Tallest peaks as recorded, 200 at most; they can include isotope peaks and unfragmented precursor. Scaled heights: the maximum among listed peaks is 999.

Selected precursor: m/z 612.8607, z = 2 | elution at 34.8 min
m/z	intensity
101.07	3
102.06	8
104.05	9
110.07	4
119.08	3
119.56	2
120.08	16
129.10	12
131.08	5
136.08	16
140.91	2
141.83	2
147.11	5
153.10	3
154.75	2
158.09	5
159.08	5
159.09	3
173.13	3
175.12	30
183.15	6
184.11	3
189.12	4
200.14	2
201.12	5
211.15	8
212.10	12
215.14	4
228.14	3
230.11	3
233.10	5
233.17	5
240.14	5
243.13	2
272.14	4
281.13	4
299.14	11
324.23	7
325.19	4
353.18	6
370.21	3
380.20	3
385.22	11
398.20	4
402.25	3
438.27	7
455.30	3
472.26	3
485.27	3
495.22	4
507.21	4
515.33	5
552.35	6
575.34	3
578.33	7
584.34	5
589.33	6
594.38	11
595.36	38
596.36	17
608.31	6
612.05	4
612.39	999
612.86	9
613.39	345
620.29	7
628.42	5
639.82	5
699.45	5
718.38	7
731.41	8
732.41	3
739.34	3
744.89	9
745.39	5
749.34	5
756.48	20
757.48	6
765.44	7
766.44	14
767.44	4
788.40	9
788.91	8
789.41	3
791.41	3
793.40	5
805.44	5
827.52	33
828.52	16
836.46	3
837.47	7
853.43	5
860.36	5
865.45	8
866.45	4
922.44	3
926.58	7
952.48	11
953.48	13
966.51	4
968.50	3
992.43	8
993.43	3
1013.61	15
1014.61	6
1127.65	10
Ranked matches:
1. PNSVAGALAGVLR (0.99)
Elemental formula: C53H93N17O16 | Monoisotopic mass: 1223.6986 Da | Bonds covered: 9 of 12 | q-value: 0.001 | Neutral mass: 1223.707 Da
Peaks accounted for:
175.12	y1 +R
515.33	y5
628.42	y6 +L
699.45	y7 +A
756.48	y8 +G
827.52	y9 +A
926.58	y10 +V
1013.61	y11 +S
1127.65	y12 +N
212.10	b2 +PN
299.14	b3 +S
398.20	b4 +V
158.09	y1-NH3
281.13	b3-H2O
380.20	b4-H2O
184.11	a2
370.21	a4
612.86	p(2+)
228.14	int VAG
757.48	y8 isotope
828.52	y9 isotope
1014.61	y11 isotope

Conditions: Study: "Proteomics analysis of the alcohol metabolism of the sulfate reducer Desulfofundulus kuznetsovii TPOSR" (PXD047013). The sample comes from Desulfofundulus sp. TPOSR. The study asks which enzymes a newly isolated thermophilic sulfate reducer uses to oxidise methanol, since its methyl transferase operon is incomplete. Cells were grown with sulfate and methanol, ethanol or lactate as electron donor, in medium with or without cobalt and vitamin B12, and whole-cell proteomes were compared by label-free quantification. Sample conditions: strain: TPOSR (DSM 110707); genome: GCF_011393055.1; material: cells; treatment: lactate (20 mM) as electron donor; time: mid-exponential phase. The peptides come from proteins digested with trypsin. Which instrument and fragmentation? Orbitrap Exploris 480 and HCD.